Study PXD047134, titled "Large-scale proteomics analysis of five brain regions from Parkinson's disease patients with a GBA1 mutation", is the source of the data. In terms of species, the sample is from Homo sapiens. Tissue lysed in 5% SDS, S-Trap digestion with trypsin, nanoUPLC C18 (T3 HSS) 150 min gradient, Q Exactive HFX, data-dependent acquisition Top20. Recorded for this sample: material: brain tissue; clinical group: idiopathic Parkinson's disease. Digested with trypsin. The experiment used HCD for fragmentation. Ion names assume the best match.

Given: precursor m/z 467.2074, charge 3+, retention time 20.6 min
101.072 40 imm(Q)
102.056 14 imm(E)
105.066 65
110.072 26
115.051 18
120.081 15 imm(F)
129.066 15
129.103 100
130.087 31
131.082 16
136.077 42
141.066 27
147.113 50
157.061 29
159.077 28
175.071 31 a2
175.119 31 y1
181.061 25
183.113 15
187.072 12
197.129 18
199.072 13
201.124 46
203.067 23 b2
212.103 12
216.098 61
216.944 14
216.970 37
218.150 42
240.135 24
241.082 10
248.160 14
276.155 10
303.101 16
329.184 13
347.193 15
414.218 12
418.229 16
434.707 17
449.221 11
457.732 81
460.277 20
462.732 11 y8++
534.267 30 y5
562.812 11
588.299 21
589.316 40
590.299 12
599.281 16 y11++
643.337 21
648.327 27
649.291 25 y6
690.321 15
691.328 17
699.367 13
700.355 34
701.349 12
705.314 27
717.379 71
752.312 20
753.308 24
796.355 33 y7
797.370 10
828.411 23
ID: SDSGEKFN[+0.9840]GSSQR
Match confidence: 0.75
Neutral mass: 1398.600 Da